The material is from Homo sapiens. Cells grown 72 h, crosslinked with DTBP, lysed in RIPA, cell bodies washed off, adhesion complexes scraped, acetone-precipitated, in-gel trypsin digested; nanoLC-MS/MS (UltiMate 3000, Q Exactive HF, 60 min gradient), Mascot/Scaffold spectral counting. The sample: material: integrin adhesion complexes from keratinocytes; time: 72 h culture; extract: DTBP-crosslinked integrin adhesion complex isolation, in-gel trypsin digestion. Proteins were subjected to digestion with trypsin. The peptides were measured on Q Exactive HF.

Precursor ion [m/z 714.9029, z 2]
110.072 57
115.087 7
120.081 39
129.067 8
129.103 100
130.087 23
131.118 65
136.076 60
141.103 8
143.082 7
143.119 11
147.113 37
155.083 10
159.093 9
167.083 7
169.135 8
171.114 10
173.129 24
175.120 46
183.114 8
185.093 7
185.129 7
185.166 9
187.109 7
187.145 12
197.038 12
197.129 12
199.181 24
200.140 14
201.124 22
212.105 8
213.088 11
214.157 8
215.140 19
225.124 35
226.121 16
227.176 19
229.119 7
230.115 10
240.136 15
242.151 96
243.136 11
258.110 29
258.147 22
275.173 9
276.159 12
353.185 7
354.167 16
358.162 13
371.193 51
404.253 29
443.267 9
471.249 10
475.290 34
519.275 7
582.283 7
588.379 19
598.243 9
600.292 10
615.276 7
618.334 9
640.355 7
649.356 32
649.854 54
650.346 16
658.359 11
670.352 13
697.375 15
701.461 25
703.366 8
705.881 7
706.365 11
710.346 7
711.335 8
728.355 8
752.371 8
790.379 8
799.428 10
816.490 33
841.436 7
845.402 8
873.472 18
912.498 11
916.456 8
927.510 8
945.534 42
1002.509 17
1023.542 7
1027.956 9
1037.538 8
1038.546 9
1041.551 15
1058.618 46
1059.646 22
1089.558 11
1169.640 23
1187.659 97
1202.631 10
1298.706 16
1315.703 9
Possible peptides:
1) IQELEDLLAKEK, probability 99%
PTMs: none | Formula: C63H109N15O22 | Mass error: +2.9 ppm | Matched intensity: 57% | Bond coverage: 11 of 11 | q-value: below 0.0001 | From protein: Lamin-B1 (LMNB1, P20700) | Location: 321-332 | Protein's organism: Homo sapiens | Residues whose order the peaks leave open: none
Explained peaks: {"y1-H2O": 129.103, "y1-NH3": 130.087, "y1": 147.113, "internal LA": 185.129, "internal LL-CO": 199.181, "internal AK": 200.140, "internal DL-CO": 201.124, "a2": 214.157, "internal EL-CO": 215.140, "b2-NH3": 225.124, "internal LL": 227.176, "internal DL": 229.119, "internal QE-CO": 230.115, "b2": 242.151, "internal EL": 243.136, "internal QE": 258.110, "y2-H2O": 258.147, "y2": 276.159, "b3-H2O": 353.185, "b3-NH3": 354.167, "internal LED": 358.162, "b3": 371.193, "y3": 404.253, "internal LEDL": 471.249, "y4": 475.290, "y5": 588.379, "y11-H2O++": 649.356, "y11-NH3++": 649.854, "y11++": 658.359, "y6": 701.461, "b6-H2O": 710.346, "b6-NH3": 711.335, "b6": 728.355, "y7": 816.490, "b7": 841.436, "y8-H2O": 927.510, "y8": 945.534, "y9": 1058.618, "y10-H2O": 1169.640, "y10": 1187.659, "y11-NH3": 1298.706, "y11": 1315.703}